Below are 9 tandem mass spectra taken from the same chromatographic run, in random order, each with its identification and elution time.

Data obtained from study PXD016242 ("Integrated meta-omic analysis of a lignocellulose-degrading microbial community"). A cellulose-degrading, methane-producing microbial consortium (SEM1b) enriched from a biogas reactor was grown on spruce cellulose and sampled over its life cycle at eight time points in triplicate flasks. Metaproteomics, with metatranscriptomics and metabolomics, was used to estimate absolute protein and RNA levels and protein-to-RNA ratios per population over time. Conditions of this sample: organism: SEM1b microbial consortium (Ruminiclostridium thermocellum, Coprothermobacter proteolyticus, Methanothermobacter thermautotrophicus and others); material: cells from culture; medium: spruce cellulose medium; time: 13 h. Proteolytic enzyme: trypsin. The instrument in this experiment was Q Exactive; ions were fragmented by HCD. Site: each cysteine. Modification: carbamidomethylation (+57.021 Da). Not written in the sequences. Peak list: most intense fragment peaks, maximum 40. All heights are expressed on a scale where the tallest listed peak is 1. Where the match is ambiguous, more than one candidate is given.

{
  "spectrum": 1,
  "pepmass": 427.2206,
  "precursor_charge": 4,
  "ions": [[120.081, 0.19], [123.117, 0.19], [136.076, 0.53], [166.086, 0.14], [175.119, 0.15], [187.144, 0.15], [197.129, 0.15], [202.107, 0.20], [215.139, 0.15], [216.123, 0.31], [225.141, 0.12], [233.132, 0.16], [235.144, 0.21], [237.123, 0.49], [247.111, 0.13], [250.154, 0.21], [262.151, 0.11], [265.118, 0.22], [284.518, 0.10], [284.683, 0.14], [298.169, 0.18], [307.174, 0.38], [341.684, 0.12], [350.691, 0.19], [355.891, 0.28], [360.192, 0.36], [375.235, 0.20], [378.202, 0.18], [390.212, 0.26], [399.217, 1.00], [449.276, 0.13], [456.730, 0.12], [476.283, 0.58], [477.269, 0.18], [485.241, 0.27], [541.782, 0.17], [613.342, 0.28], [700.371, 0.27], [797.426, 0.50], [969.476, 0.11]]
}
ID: ITYVM(+15.99)IGDPSHTLSR [0.99]
Peak annotations: {"136.076": "imm(Y)", "175.119": "y1", "187.144": "a2", "197.129": "b2-H2O", "215.139": "b2", "237.123": "TY-CO internal", "247.111": "VM(+15.99) internal", "262.151": "y2", "265.118": "TY internal", "298.169": "y5-H2O^2", "307.174": "y5^2", "341.684": "y6-H2O^2", "350.691": "y6^2", "360.192": "b3-H2O", "375.235": "y3", "378.202": "b3", "390.212": "y7-H2O^2", "399.217": "y7^2", "449.276": "a4", "456.730": "y8^2", "476.283": "y4", "477.269": "b4", "485.241": "y9^2", "541.782": "y10^2", "613.342": "y5", "700.371": "y6", "797.426": "y7", "969.476": "y9"}
Retention time: 23.0 min

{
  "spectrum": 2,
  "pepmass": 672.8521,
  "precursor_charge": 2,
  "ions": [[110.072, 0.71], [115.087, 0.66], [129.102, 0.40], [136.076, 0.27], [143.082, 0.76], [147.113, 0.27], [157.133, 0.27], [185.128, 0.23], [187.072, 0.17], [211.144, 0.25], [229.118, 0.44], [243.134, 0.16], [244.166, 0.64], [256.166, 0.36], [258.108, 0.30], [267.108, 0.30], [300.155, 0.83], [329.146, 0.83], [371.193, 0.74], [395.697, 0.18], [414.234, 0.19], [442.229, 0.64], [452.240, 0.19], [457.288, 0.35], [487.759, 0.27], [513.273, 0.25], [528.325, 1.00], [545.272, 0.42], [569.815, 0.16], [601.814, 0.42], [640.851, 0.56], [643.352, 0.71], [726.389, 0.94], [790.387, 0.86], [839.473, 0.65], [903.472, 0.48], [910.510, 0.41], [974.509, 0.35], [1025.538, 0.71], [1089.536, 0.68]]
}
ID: AAIDALM(+15.99)DAGRPK [0.99]
Peak annotations: {"115.087": "a2", "129.102": "y1-H2O", "143.082": "b2", "147.113": "y1", "157.133": "AI-CO internal", "185.128": "AI internal", "187.072": "DA internal", "229.118": "ID internal", "244.166": "y2", "256.166": "b3", "300.155": "AID internal", "371.193": "b4", "395.697": "y7^2", "414.234": "a5", "442.229": "b5", "452.240": "y8^2", "457.288": "y4", "487.759": "y9^2", "513.273": "y10-CH4SO^2", "528.325": "y5", "545.272": "y10^2", "569.815": "y11-CH4SO^2", "601.814": "y11^2", "640.851": "parent-CH4SO^2", "643.352": "y6", "726.389": "y7-CH4SO", "790.387": "y7", "839.473": "y8-CH4SO", "903.472": "y8", "910.510": "y9-CH4SO", "974.509": "y9", "1025.538": "y10-CH4SO", "1089.536": "y10"}
Retention time: 15.1 min

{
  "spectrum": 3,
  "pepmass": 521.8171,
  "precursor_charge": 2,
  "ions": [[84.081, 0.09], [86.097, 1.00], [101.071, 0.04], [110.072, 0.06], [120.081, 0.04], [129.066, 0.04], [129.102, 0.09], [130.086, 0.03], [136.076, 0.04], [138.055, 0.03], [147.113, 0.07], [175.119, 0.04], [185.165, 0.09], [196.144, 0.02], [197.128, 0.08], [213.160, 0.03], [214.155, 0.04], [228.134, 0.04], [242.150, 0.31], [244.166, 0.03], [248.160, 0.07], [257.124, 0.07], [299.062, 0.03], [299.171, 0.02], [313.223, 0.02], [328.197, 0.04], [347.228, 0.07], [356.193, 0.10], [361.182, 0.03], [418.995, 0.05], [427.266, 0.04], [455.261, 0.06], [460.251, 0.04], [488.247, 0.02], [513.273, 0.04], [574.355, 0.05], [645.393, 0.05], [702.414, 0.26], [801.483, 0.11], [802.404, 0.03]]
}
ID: GAIVGAGAVVTK [0.99]
Peak annotations: {"84.081": "imm(K-NH3)", "86.097": "imm(L/I)", "101.071": "a2", "129.066": "b2", "129.102": "y1-H2O", "130.086": "y1-NH3", "147.113": "y1", "185.165": "IV-CO internal", "213.160": "IV internal", "214.155": "a3", "228.134": "VGA internal", "242.150": "b3", "248.160": "y2", "257.124": "GAGA internal", "299.171": "AGAV internal", "347.228": "y3", "574.355": "y6", "645.393": "y7", "702.414": "y8", "801.483": "y9"}
Retention time: 16.2 min

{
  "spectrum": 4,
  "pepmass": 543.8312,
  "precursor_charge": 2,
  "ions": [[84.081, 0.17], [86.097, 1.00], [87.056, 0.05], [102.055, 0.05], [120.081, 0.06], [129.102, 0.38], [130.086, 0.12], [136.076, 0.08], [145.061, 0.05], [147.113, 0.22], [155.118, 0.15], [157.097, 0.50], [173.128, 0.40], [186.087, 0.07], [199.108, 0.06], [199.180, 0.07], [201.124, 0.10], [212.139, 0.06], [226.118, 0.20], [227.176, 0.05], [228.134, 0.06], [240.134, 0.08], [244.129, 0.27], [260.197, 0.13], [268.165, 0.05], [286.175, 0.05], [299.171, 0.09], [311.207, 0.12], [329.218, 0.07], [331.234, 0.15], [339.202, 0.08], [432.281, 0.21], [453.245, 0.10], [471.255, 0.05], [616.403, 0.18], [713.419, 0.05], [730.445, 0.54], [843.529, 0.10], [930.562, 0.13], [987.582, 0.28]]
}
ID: VGSINALTALK [0.99]
Peak annotations: {"84.081": "imm(K-NH3)", "86.097": "imm(L/I)", "87.056": "imm(N)", "129.102": "a2", "130.086": "y1-NH3", "145.061": "GS internal", "147.113": "y1", "157.097": "b2", "173.128": "SI-CO internal", "186.087": "NA internal", "201.124": "SI internal", "226.118": "b3-H2O", "228.134": "IN internal", "244.129": "b3", "260.197": "y2", "268.165": "ALT-H2O internal", "286.175": "ALT internal", "299.171": "INA internal", "331.234": "y3", "339.202": "b4-H2O", "432.281": "y4", "453.245": "b5-H2O", "471.255": "b5", "616.403": "y6", "713.419": "y7-NH3", "730.445": "y7", "843.529": "y8", "930.562": "y9", "987.582": "y10"}
Retention time: 25.1 min

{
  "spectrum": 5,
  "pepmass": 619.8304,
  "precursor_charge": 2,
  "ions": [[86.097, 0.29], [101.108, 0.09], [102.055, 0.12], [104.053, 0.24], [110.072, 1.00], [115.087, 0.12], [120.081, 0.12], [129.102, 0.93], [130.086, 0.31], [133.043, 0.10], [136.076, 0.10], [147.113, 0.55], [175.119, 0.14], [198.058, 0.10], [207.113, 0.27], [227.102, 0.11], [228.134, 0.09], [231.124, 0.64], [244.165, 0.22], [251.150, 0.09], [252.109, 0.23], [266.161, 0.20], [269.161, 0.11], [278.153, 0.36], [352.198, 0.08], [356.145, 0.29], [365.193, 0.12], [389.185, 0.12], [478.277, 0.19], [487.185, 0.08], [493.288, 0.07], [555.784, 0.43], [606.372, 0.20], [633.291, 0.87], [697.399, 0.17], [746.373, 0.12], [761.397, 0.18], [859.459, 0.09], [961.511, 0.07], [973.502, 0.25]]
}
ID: KHNLIPEEMK [0.99]
Peak annotations: {"86.097": "imm(L/I)", "101.108": "a1", "102.055": "imm(E)", "104.053": "imm(M)", "110.072": "imm(H)", "129.102": "y1-H2O", "130.086": "y1-NH3", "147.113": "y1", "227.102": "PE internal", "228.134": "NL internal", "252.109": "HN internal", "266.161": "b2", "278.153": "y2", "356.145": "PEE internal", "365.193": "HNL internal", "389.185": "y3-H2O", "478.277": "HNLI internal", "487.185": "PEEM internal", "493.288": "b4", "555.784": "y9^2", "606.372": "b5", "633.291": "y5", "746.373": "y6", "859.459": "y7", "961.511": "b8", "973.502": "y8"}
Retention time: 12.6 min

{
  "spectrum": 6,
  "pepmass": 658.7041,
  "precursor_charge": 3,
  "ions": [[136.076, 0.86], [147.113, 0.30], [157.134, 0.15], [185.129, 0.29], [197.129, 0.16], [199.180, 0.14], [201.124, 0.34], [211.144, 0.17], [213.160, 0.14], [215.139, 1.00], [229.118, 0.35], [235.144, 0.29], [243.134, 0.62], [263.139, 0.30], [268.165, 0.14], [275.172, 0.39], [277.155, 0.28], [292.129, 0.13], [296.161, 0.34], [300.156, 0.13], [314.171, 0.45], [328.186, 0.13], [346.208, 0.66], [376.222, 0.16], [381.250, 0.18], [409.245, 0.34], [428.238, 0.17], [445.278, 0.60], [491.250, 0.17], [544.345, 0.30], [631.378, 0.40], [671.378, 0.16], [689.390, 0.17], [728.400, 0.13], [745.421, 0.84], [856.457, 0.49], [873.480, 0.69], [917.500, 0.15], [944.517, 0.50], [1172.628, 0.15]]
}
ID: ELALYVLDLAQNSVVAGAK [0.99]
Peak annotations: {"136.076": "imm(Y)", "147.113": "y1", "157.134": "LA-CO internal", "185.129": "LA internal", "201.124": "y2-NH3", "213.160": "VL internal", "215.139": "a2", "229.118": "LD internal", "235.144": "YV-CO internal", "243.134": "b2", "263.139": "YV internal", "275.172": "y3", "277.155": "LY internal", "296.161": "b3-H2O", "300.156": "DLA internal", "314.171": "b3", "328.186": "VLD internal", "346.208": "y4", "376.222": "LYV internal", "409.245": "b4-H2O", "428.238": "y9-H2O^2", "445.278": "y5", "491.250": "YVLD internal", "544.345": "y6", "631.378": "y7", "671.378": "b6-H2O", "689.390": "b6", "728.400": "y8-NH3", "745.421": "y8", "856.457": "y9-NH3", "873.480": "y9", "917.500": "b8", "944.517": "y10", "1172.628": "y12"}
Retention time: 58.1 min

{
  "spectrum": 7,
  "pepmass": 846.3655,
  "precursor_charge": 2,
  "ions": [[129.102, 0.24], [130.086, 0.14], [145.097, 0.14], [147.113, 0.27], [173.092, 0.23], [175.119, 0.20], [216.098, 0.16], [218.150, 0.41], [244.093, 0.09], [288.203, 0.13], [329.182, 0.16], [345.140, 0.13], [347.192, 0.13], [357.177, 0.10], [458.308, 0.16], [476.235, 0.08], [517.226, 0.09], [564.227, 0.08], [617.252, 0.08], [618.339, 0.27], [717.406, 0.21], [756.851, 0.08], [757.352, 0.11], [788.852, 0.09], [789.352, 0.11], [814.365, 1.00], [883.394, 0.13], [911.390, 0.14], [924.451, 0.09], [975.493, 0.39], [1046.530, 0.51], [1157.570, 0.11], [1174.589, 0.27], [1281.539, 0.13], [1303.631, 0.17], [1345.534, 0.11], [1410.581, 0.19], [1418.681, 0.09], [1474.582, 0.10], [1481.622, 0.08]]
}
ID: DTERDFFM(+15.99)SAEEAK [0.99]
Peak annotations: {"129.102": "y1-H2O", "130.086": "y1-NH3", "147.113": "y1", "218.150": "y2", "329.182": "y3-H2O", "347.192": "y3", "476.235": "y4", "564.227": "b9-H2O^2", "617.252": "b5", "756.851": "y13-CH4SO^2", "757.352": "y13-CH4SO^2 isotope", "788.852": "y13^2", "789.352": "y13^2 isotope", "814.365": "parent-CH4SO^2", "883.394": "a7", "911.390": "b7", "1281.539": "b11-CH4SO", "1345.534": "b11", "1410.581": "b12-CH4SO", "1474.582": "b12", "1481.622": "b13-CH4SO"}
Apparently also in the isolation window: TATNEQAEEVCGIIR, 2+, precursor 845.91. Ions: b2 173.092, y1 175.119, y2 288.203, y4 458.308, b5 517.226, y5 618.339, y6 717.406, y8 975.493, y9 1046.530, y10 1174.589, y11 1303.631
Retention time: 20.7 min

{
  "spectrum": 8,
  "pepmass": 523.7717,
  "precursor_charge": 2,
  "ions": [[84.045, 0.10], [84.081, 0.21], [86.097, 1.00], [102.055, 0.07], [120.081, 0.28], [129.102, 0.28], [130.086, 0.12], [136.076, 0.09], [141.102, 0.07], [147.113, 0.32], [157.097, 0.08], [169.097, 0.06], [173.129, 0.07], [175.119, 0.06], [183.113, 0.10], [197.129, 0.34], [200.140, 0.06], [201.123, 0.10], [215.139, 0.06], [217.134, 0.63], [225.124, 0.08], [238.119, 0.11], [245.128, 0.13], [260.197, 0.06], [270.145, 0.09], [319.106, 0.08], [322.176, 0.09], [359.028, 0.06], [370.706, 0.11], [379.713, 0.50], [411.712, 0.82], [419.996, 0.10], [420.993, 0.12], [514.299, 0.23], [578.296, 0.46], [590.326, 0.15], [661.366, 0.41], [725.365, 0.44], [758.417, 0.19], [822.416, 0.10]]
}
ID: (-17.03)-QLPFGM(+15.99)NLK [0.99]
Peak annotations: {"84.045": "a1", "84.081": "imm(K-NH3)", "86.097": "imm(L/I)", "120.081": "imm(F)", "129.102": "y1-H2O", "130.086": "y1-NH3", "147.113": "y1", "197.129": "a2", "217.134": "PF-CO internal", "225.124": "b2", "245.128": "PF internal", "260.197": "y2", "319.106": "GM(+15.99)N internal", "322.176": "b3", "379.713": "y7-CH4SO^2", "411.712": "y7^2", "514.299": "y5-CH4SO", "578.296": "y5", "661.366": "y6-CH4SO", "725.365": "y6", "758.417": "y7-CH4SO", "822.416": "y7"}
Retention time: 42.1 min

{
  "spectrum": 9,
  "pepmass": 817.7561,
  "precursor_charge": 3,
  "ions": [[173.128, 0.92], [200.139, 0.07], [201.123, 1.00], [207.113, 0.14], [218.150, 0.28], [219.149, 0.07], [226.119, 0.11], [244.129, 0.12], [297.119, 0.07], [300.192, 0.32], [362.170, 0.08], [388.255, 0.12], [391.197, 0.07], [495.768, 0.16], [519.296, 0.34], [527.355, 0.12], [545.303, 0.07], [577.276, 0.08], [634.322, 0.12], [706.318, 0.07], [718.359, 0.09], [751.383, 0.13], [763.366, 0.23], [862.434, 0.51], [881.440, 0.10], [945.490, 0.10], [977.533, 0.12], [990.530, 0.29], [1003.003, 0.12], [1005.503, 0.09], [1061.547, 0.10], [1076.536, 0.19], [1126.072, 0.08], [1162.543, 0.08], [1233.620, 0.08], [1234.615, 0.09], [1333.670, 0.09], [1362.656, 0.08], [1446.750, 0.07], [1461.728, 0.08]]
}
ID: SLVFDKWELDEVKVEDMGLAK [0.99]
Peak annotations: {"173.128": "a2", "200.139": "y2-H2O", "201.123": "b2", "218.150": "y2", "244.129": "DK internal", "300.192": "b3", "362.170": "VFD internal", "388.255": "y4", "391.197": "FDK internal", "495.768": "y9^2", "519.296": "y5", "545.303": "y10^2", "577.276": "FDKW internal", "634.322": "y6", "763.366": "y7", "862.434": "y8", "881.440": "y15^2", "945.490": "y16^2", "990.530": "y9", "1003.003": "y17^2", "1005.503": "b8", "1076.536": "y18^2", "1126.072": "y19^2", "1233.620": "b10", "1234.615": "b10 isotope", "1333.670": "y12", "1362.656": "b11", "1446.750": "y13", "1461.728": "b12"}
Retention time: 40.8 min